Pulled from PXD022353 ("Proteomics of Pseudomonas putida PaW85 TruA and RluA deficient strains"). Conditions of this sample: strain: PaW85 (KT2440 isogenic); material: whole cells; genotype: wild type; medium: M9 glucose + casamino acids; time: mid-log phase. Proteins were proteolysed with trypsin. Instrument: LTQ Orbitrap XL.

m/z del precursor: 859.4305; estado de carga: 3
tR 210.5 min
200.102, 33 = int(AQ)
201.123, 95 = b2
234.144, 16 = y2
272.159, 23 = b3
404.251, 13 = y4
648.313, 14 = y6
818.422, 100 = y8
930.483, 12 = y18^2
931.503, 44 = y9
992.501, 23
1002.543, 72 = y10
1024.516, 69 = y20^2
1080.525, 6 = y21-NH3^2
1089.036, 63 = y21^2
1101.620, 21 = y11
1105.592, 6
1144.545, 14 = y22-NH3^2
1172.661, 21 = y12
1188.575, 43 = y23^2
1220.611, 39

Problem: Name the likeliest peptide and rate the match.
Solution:
1) SLAQEGMEDLDSKAVALGIEDAVSK - 0.99